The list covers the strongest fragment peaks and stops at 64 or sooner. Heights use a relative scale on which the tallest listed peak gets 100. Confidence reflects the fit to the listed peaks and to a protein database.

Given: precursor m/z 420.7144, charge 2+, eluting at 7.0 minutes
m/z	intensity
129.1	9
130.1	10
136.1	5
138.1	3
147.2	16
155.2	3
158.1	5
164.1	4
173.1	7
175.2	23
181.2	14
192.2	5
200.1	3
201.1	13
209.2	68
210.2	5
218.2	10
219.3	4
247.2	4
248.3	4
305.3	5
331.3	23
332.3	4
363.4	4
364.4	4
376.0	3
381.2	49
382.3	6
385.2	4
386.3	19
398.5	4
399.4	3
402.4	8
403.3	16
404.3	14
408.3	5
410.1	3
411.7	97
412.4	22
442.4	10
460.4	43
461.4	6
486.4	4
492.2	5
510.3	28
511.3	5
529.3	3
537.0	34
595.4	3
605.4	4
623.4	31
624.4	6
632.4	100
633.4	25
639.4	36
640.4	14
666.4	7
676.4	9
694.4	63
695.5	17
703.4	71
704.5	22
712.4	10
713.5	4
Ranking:
1. HAGDELAK [0.99]
PTMs: none | Calculated monoisotopic mass: 839.4137 Da | Bonds covered: 6 of 7 | Neutral mass: 839.414 Da | Residues whose order the peaks leave open: G3-D4
Peak labels: 129.1 = y1-H2O, 130.1 = y1-NH3, 147.2 = y1, 181.2 = a2, 201.1 = y2-NH3, 209.2 = b2, 218.2 = y2, 331.3 = y3, 381.2 = b4, 382.3 = b4 iso1, 411.7 = p-H2O++, 442.4 = y4-H2O, 460.4 = y4, 461.4 = y4 iso1, 492.2 = b5-H2O, 510.3 = b5, 511.3 = b5 iso1, 595.4 = a6, 605.4 = b6-H2O, 623.4 = b6, 624.4 = b6 iso1, 632.4 = y6, 633.4 = y6 iso1, 666.4 = a7, 676.4 = b7-H2O, 694.4 = b7, 695.5 = b7 iso1, 703.4 = y7, 704.5 = y7 iso1

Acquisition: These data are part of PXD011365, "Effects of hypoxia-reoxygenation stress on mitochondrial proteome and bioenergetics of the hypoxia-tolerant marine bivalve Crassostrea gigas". The sample under study is from Magallana gigas. Recorded for this sample: material: gill mitochondria. Cleaved with trypsin. Fragmentation type: CID. Fragment tolerance: 0.5 m/z.